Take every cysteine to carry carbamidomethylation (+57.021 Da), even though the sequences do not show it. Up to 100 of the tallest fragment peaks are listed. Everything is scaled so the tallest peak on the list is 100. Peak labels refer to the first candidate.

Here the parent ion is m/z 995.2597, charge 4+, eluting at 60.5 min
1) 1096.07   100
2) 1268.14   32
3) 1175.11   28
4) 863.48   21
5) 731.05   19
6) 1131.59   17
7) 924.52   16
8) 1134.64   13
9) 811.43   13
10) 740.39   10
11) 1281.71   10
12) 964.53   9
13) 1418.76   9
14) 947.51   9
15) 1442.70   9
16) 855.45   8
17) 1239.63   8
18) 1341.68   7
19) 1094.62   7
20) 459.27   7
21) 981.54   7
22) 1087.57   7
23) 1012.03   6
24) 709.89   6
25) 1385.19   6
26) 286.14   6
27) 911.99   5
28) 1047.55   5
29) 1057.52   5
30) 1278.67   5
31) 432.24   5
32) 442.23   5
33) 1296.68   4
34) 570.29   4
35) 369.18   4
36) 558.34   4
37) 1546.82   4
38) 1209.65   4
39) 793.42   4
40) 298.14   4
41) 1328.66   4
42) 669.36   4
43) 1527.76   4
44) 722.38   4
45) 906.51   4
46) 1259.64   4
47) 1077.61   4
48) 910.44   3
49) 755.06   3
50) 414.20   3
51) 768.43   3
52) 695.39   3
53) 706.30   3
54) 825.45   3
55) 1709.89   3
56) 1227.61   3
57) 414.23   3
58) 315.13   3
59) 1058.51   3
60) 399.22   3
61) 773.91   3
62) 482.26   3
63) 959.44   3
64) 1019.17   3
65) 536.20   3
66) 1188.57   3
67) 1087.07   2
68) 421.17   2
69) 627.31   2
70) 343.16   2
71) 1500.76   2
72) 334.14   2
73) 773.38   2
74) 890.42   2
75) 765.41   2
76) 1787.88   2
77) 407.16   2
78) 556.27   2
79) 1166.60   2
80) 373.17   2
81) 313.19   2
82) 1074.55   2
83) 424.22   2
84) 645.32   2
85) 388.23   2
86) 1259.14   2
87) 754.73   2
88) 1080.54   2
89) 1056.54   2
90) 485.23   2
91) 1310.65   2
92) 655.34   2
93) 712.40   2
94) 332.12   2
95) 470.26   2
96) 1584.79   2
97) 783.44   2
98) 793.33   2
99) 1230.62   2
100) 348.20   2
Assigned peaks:
y4 388.23
y5 +A 459.27
y6 +V 558.34
y7 +H 695.39
y7²⁺ 348.20
y9 +PA 863.48
y9²⁺ 432.24
y10 +T 964.53
y11 +L 1077.61
y12 +G 1134.64
y13 +F 1281.71
y14 +H 1418.76
y14²⁺ 709.89
y15 +Q 1546.82
y15²⁺ 773.91
y16 +Y 1709.89
y16²⁺ 855.45
y17²⁺ +L 911.99
y18²⁺ +A 947.51
y19²⁺ +E 1012.03
y20²⁺ +A 1047.55
y21²⁺ +P 1096.07
y21³⁺ 731.05
y22²⁺ +A 1131.59
y22³⁺ 754.73
y23²⁺ +S 1175.11
y24²⁺ +E 1239.63
y25²⁺ +G 1268.14
y26²⁺ +F 1341.68
y27²⁺ +S 1385.19
y28²⁺ +D 1442.70
y30²⁺ +GI 1527.76
y31³⁺ +L 1056.54
b4 313.19
b5 +E 442.23
b6 +Q 570.29
b7 +G 627.31
b8 +L 740.39
b9 +A 811.43
b10 +L 924.52
b11 +G 981.54
b12 +I 1094.62
b13 +D 1209.65
b14 +S 1296.68
b16 +FG 1500.76
b19 +ESA 1787.88
y15-NH3²⁺ 765.41
y21-H2O²⁺ 1087.07
y21-NH3²⁺ 1087.57
y23-NH3²⁺ 1166.60
y24-H2O²⁺ 1230.62
y25-H2O²⁺ 1259.14
b5-H2O 424.22
b8-H2O 722.38
b9-H2O 793.42
b10-H2O 906.51
b14-H2O 1278.67
a5 414.23
a8 712.40
a9 783.44
VGE internal 286.14
PAE internal 298.14
GEQ internal 315.13
FGE internal 334.14
APAE internal 369.18
GIDS internal 373.17
LGID internal 399.22
DSFG internal 407.16
VGEQ internal 414.20
SFGE internal 421.17
PAEAL internal 482.26
PAEALY internal 645.32
y22³⁺+i 755.06
y25-H2O²⁺+i 1259.64
What it could be:
* GVVGEQGLALGIDSFGESAPAEALYQHFGLTPAHVAAAAR - 0.99
Monoisotopic mass: 3977.0072 Da | Precursor mass error: +0.6 ppm | Cleavages seen: 32 of 39 | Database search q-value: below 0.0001 | Protein match: Transketolase, plasmid (cbbTP, P21726) | Protein positions: 625-664 | Measured neutral mass: 3977.010 Da

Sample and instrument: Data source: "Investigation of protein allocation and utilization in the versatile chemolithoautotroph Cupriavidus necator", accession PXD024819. Sample origin: Cupriavidus necator H16. Conditions of this sample: strain: H16 (DSM 428); genome: GCA_000009285.2; material: whole cells; setting: chemostat steady state; medium: minimal medium, ammonium limitation (fructose carbon source); dilution rate: 0.20 per hour. The protease used was trypsin. Precursors were fragmented using HCD; instrument: Q Exactive HF.